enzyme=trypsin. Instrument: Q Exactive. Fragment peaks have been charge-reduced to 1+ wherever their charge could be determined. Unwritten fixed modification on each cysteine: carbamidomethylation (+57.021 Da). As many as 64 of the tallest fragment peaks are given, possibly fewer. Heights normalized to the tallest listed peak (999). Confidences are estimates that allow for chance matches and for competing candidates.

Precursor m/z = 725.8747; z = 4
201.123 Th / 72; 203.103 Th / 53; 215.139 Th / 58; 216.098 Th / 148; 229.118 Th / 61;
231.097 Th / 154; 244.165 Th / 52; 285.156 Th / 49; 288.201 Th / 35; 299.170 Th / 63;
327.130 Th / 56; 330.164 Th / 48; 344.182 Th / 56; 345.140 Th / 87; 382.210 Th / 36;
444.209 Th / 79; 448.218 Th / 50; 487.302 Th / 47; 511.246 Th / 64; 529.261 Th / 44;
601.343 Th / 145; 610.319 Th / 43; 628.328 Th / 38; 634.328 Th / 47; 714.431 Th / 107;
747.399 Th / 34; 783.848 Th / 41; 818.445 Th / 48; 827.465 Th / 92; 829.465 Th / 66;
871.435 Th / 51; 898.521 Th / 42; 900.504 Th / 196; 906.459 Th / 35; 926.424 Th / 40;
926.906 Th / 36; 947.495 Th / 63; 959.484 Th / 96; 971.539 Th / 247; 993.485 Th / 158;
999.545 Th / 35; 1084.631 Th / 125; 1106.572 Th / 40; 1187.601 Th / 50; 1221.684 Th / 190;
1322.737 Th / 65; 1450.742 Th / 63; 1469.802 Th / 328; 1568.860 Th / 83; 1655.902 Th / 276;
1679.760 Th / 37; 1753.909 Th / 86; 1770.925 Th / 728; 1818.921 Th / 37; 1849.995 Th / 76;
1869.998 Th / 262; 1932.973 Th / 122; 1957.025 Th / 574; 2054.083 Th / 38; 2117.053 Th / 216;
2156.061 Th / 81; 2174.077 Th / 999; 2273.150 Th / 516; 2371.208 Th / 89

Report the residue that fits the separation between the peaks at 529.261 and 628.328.
The peaks are 99.067 apart, matching valine (V) with residue mass 99.068.

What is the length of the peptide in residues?
The peptide is 26 residues long.

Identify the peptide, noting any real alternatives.
AINTEVVGCSVDSVFTHLAWINSPRK, 0.99

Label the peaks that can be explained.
{"int EV-CO": 201.123, "int TE-CO": 203.103, "int NT": 216.098, "int EV": 229.118, "int TE": 231.097, "b3": 299.170, "int NTE-H2O": 327.130, "int TEV": 330.164, "int NTE": 345.140, "b4-H2O": 382.210, "int NTEV": 444.209, "y4": 487.302, "b5-H2O": 511.246, "b5": 529.261, "y5": 601.343, "b6-H2O": 610.319, "b6": 628.328, "y6": 714.431, "y7": 900.504, "y8": 971.539, "y9": 1084.631, "y10": 1221.684, "y11": 1322.737, "precursor^2": 1450.742, "y12": 1469.802, "y13": 1568.860, "y14": 1655.902, "y15-NH3": 1753.909, "y15": 1770.925, "y16": 1869.998, "y17": 1957.025, "y18": 2117.053, "y19-H2O": 2156.061, "y19": 2174.077, "y20": 2273.150}

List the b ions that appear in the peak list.
b3, b5 and b6.

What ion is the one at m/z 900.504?
The peak at m/z 900.504 is the ion y7, which here means the last 7 residues (WINSPRK), charge 1+.